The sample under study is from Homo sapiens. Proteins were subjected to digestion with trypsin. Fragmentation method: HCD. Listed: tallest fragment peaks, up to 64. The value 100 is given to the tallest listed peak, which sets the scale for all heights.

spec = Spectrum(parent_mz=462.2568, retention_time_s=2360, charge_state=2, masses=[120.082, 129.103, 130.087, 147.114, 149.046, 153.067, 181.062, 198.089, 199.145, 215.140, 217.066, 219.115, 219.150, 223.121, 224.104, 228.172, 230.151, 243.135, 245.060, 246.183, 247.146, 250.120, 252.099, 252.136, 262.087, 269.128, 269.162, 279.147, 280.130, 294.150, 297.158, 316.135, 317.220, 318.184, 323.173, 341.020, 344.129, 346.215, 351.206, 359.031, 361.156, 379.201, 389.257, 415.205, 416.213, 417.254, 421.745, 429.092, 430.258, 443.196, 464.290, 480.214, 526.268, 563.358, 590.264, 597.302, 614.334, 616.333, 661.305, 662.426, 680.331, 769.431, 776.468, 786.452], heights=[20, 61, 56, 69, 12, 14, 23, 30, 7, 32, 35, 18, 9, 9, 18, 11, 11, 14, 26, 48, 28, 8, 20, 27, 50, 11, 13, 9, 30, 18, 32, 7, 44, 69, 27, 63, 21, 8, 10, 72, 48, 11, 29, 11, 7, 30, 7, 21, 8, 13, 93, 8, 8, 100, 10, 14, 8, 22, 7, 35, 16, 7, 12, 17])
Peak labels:
- y1, 147.11
- y2, 246.18
- y3, 317.22
- y4, 464.29
- y5, 563.36
- y6, 662.43
- y7, 776.47
- b2, 262.09
- b3, 361.16
- y1-18, 129.10
- y1-17, 130.09
- y2-18, 228.17
- b2-64, 198.09
- b2-17, 245.06
- b3-64, 297.16
- b3-17, 344.13
- b4-17, 443.20
- b5-17, 590.26
- b6-64, 614.33
- b6-17, 661.31
- precursor-64^2+, 430.26
- internal VV, 199.15
- internal FA, 219.12
- internal VF-28, 219.15
- internal VF, 247.15
- internal VFA, 318.18
- internal VVF, 346.22
- internal VVFA, 417.25
- imm(F), 120.08
Shortlist:
  M[Oxidation]NVVFAVK - 0.99
Formula: C42H70N10O11S
Error: +4.8 ppm
Bond coverage: 7 of 7
Neutral mass: 922.499 Da
Stretches of unproven order: none